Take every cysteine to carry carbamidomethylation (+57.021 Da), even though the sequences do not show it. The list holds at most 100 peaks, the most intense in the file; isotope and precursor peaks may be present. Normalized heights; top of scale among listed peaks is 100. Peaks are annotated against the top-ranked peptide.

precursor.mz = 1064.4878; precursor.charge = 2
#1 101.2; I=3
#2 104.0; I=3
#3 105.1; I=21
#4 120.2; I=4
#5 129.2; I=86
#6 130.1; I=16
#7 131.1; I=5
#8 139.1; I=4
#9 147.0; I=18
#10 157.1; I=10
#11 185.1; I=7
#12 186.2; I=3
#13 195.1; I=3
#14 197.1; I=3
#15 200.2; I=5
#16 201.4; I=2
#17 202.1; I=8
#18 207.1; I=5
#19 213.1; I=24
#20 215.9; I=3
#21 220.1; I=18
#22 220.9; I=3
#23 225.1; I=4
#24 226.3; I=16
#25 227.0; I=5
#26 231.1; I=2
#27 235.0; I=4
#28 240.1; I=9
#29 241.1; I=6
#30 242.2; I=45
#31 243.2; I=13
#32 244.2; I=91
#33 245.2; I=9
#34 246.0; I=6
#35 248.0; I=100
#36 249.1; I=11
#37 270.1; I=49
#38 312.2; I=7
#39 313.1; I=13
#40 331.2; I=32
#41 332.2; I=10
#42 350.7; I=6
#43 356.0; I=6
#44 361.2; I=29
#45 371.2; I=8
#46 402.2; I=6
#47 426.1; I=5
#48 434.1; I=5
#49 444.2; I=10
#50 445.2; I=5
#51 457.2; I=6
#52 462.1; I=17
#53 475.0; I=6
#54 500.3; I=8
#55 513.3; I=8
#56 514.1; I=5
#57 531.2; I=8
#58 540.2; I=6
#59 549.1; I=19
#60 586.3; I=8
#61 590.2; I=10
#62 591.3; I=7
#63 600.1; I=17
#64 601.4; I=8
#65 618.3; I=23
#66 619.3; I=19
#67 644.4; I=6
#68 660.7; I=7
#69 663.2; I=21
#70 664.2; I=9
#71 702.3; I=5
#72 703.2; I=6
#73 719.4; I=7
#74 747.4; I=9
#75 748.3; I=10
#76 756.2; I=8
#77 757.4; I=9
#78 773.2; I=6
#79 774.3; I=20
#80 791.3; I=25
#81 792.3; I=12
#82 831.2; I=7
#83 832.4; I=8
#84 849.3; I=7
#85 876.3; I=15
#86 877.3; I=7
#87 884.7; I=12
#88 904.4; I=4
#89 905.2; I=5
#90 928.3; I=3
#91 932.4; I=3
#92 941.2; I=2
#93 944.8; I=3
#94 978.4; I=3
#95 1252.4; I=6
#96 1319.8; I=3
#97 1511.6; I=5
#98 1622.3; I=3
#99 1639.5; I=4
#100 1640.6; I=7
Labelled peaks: 147.0 is y1; 244.2 is y2; 331.2 is y3; 462.1 is y4; 549.1 is y5; 663.2 is y6; 791.3 is y7; 904.4 is y8; 248.0 is b2; 361.2 is b3; 618.3 is b5; 747.4 is b6; 876.3 is b7; 227.0 is y2-NH3; 313.1 is y3-H2O; 444.2 is y4-H2O; 531.2 is y5-H2O; 774.3 is y7-NH3; 600.1 is b5-H2O; 220.1 is a2; 590.2 is a5; 104.0 is M immonium; 664.2 is y6 isotope; 792.3 is y7 isotope; 877.3 is b7 isotope
ID: SCLKEEESFNIQNSMSPK - very high, 99%
Mods: only the fixed ones
Error: -0.1 ppm
Intensity explained: 44%
Bonds covered: 13 of 17
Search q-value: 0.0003
Residues whose order the peaks leave open: S1-C2, K4-E5, S8-N10

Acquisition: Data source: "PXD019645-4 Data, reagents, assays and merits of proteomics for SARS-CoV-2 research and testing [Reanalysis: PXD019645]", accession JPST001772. Cell lysates digested, fractionated, analysed by LC-MS/MS on an Orbitrap Fusion Lumos. Proteins were digested with trypsin. MS/MS acquired on Orbitrap Fusion Lumos. Fragment tolerance: 0.5 m/z.